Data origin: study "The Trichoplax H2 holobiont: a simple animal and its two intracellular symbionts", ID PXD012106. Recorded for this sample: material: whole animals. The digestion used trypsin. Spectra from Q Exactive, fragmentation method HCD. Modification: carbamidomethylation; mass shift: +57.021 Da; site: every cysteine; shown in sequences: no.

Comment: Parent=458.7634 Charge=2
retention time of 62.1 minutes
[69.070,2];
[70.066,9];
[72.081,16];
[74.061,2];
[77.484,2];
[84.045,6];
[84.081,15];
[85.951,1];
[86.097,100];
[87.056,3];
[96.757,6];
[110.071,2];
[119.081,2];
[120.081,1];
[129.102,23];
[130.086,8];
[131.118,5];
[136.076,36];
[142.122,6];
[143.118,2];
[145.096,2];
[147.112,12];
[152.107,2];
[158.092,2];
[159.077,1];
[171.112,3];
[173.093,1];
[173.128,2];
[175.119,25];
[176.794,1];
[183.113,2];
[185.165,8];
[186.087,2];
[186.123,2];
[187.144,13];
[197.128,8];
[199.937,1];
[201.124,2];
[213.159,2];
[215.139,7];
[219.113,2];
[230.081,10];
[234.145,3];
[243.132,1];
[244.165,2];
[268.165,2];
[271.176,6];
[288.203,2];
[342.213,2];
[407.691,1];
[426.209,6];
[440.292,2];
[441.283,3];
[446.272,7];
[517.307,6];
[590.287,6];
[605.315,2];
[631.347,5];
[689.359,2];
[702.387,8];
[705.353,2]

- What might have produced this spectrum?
  LTANAGTLR (prob. 99%)

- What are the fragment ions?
  175.12: y(1)
288.20: y(2)
446.27: y(4)
517.31: y(5)
631.35: y(6)
702.39: y(7)
215.14: b(2)
158.09: y(1)-NH3
271.18: y(2)-NH3
197.13: b(2)-H2O
268.17: b(3)-H2O
187.14: a(2)
145.10: int. TA-CO
159.08: int. GT
173.09: int. TA
186.09: int. AN
74.06: imm T
86.10: imm L/I
87.06: imm N